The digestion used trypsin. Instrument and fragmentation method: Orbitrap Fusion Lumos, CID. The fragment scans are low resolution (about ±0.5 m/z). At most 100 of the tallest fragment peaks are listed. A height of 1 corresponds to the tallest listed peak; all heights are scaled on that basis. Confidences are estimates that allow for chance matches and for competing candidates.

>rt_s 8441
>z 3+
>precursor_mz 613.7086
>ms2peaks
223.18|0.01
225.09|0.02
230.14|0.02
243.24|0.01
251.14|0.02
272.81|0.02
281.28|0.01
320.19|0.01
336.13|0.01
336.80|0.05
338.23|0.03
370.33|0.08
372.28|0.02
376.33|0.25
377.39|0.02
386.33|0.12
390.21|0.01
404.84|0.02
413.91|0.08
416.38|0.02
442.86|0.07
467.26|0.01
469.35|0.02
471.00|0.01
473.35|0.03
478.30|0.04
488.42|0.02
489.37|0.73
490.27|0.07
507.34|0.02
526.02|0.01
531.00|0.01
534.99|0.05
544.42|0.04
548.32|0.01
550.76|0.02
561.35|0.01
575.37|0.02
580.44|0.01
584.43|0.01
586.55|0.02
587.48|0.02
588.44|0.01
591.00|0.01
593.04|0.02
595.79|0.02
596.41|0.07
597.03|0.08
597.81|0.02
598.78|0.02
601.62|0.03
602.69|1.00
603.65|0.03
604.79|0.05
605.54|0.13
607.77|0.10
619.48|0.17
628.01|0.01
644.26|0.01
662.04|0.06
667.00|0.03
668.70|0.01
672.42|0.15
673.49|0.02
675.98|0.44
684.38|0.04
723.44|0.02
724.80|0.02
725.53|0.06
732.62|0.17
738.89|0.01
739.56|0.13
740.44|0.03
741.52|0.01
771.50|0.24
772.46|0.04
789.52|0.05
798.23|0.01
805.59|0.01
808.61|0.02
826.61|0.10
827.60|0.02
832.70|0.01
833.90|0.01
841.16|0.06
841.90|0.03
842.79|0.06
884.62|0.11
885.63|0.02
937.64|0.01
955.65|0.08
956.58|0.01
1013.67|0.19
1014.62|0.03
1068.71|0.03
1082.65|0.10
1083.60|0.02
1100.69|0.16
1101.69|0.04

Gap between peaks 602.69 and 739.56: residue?
The residue mass of histidine (H) is 137.06, which matches the gap of 136.87.

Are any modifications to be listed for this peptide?
Yes, it is modified: a TMT 6/10/11-plex tag on the N-terminus and a TMT 6/10/11-plex tag on K12.

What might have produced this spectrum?
(tmt)-SVQQVIESHLLK(tmt)
Reliability: 0.99

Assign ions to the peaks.
370.33	y4²⁺
376.33	y1
377.39	y1+i
386.33	b5²⁺
413.91	y5²⁺
416.38	b2
442.86	b6²⁺
478.30	y6²⁺
489.37	y2
490.27	y2+i
507.34	b7²⁺
534.99	y7²⁺
544.42	b3
602.69	y3
603.65	y3+i
607.77	p-H2O³⁺
619.48	b9²⁺
672.42	b4
673.49	b4+i
675.98	b10²⁺
732.62	b11²⁺
739.56	y4
740.44	y4+i
771.50	b5
772.46	b5+i
826.61	y5
827.60	y5+i
884.62	b6
885.63	b6+i
955.65	y6
956.58	y6+i
1013.67	b7
1014.62	b7+i
1068.71	y7
1082.65	b8-H2O
1083.60	b8-H2O+i
1100.69	b8
1101.69	b8+i